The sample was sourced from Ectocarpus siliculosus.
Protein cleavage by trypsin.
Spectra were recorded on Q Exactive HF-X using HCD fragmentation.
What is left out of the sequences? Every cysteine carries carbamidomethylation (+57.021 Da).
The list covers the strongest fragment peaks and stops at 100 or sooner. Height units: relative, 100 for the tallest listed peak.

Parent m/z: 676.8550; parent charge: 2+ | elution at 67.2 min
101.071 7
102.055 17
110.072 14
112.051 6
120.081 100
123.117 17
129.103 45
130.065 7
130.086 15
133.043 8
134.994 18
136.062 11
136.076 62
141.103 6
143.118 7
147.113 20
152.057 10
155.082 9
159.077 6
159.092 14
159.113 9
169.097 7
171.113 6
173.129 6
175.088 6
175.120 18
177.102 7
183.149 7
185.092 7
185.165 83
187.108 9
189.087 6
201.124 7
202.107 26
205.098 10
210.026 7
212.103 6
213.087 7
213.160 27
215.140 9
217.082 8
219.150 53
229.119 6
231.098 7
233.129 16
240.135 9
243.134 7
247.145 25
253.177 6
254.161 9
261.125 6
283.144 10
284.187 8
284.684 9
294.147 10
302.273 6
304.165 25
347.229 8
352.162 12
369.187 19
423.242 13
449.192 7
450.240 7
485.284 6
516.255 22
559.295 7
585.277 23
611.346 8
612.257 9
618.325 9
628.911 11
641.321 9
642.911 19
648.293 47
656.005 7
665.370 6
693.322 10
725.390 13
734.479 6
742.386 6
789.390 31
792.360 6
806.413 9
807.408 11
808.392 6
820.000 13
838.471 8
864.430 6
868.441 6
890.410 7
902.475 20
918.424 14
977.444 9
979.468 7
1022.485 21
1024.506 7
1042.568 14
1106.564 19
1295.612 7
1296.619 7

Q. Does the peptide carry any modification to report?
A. Yes, it bears oxidation on M12.

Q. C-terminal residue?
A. K = lysine.

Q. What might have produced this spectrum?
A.
  VFGFLNGPAGVM(+15.99)K: 0.99

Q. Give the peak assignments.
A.
* 120.08 = Imm-F
* 129.10 = y1-H2O
* 130.09 = y1-NH3
* 147.11 = y1
* 219.15 = a2
* 247.15 = b2
* 294.15 = y2
* 304.17 = b3
* 352.16 = internal FGF
* 450.24 = y4
* 611.35 = y7-CH4SO
* 618.33 = y6
* 725.39 = y8-CH4SO
* 789.39 = y8
* 838.47 = y9-CH4SO
* 902.48 = y9
* 1042.57 = y11-CH4SO
* 1106.56 = y11